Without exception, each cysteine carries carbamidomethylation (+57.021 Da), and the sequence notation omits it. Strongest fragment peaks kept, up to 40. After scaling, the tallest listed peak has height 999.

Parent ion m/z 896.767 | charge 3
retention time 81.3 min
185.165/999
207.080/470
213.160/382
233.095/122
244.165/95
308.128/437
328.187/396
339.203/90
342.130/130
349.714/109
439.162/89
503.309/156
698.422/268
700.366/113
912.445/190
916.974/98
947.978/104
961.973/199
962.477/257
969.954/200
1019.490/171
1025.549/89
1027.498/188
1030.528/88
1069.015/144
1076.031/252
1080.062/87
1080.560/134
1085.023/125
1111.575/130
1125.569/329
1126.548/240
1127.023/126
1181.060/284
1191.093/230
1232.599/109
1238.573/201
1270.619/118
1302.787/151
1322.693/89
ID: LVDPSTITHLFQLTEHTGCVMTGM
Confidence: fairly confident
Elemental formula: C116H186N30O37S3
Monoisotopic mass: 2687.2757 Da
Backbone bonds with an ion: 7 of 23
Precursor neutral mass: 2687.279 Da
Cleavage: one end was not made by the enzyme
Ions assigned: 185.165 = a2, 207.080 = y2, 213.160 = b2, 233.095 = int MT, 308.128 = y3, 328.187 = b3, 439.162 = y4, 916.974 = b16²⁺, 1076.031 = b19²⁺, 1125.569 = b20²⁺, 1181.060 = y21²⁺, 1191.093 = b21²⁺, 1232.599 = b22-H2O²⁺, 1238.573 = y22²⁺

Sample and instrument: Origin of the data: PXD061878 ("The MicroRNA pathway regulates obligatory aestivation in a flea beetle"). Sample from Psylliodes chrysocephalus. Sample details: material: whole body, adult females (pool of 4). Enzyme used for proteolysis: trypsin. Precursors were fragmented using HCD; instrument: Q Exactive.